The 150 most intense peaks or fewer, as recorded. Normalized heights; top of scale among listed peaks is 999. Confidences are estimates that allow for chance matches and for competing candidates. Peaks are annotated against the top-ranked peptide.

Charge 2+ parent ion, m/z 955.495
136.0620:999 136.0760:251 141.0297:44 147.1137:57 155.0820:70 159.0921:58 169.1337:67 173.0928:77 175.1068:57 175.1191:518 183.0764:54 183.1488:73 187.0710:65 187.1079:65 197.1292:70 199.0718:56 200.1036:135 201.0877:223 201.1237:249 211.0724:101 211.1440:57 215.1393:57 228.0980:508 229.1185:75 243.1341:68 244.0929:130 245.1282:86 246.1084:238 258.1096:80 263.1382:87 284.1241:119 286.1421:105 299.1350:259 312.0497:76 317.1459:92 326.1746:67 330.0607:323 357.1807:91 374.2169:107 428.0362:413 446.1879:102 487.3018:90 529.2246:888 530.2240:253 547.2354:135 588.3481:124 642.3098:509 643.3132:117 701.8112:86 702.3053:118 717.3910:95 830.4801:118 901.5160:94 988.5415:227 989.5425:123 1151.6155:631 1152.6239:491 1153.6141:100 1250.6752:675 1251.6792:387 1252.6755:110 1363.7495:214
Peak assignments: y1 175.12 | y3 374.22 | y4 487.30 | y5 588.35 | y6 717.39 | y7 830.48 | y8 901.52 | y9 988.54 | y10 1151.62 | y11 1250.68 | y12 1363.75 | b2 246.11 | b3 317.15 | b4 446.19 | b5 547.24 | b2-H2O 228.10 | b3-H2O 299.14 | b5-H2O 529.22 | b6-H2O 642.31 | int TA-H2O 155.08 | int TA 173.09 | int AE-H2O 183.08 | int TI-H2O 197.13 | int AQ 200.10 | int AE 201.09 | int TI 215.14 | int LE 243.13 | int VY 263.14 | imm Y 136.08 | b5-H2O isotope 530.22 | b6-H2O isotope 643.31 | y9 isotope 989.54 | y10 isotope 1152.62 | y11 isotope 1251.68 | y11 2nd isotope 1252.68
Best match: (+57.02)-STAETIVYSALETLAQR
Reliability: fair
Neutral mass: 1908.975 Da

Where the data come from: organism=Klebsiella pneumoniae. Experimental condition: extract: phosphopeptide enrichment. Cleaved with trypsin. Spectra were acquired on TripleTOF 5600.